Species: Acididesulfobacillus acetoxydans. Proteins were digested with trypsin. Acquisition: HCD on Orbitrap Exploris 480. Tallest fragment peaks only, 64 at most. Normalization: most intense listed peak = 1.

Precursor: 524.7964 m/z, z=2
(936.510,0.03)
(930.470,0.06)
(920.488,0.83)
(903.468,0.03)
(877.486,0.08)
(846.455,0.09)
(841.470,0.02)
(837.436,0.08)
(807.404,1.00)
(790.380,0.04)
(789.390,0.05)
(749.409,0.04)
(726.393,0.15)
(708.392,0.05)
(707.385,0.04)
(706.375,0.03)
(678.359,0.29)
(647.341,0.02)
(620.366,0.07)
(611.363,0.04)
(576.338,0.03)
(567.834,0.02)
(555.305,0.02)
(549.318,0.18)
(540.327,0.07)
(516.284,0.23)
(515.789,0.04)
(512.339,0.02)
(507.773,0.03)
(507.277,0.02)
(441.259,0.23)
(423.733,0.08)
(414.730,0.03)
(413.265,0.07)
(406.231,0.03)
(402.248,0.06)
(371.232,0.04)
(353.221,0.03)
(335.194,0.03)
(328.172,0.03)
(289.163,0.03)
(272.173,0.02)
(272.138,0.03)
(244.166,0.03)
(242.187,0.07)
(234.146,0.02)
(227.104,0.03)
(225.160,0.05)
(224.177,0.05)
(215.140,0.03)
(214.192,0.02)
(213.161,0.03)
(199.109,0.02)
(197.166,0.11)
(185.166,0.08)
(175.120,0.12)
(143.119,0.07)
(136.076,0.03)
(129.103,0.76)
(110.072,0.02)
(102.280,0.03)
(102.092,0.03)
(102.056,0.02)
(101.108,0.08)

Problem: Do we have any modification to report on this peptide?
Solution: None.

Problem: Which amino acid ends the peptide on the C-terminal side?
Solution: Arginine, R.

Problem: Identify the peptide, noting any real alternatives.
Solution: KLEEFLNR [99%]

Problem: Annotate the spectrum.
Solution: {"175.12": "y1", "289.16": "y2", "402.25": "y3", "549.32": "y4", "678.36": "y5", "807.40": "y6", "920.49": "y7", "242.19": "b2", "371.23": "b3", "647.34": "b5", "272.14": "y2-NH3", "789.39": "y6-H2O", "790.38": "y6-NH3", "903.47": "y7-NH3", "224.18": "b2-H2O", "225.16": "b2-NH3", "353.22": "b3-H2O", "101.11": "a1", "214.19": "a2", "515.79": "parent-H2O 2+", "516.28": "parent-NH3 2+", "102.06": "Imm-E"}

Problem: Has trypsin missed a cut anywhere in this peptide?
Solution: The count is 1, after K1.

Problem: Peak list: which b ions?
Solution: b2, b3 and b5.

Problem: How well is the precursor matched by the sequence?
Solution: The calculated m/z is 524.7929, so the error is +6.6 ppm.

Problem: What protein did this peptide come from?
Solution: Polymerase beta nucleotidyltransferase domain-containing protein (DEACI_0636, A0A8S0XV38), residues 96 to 103.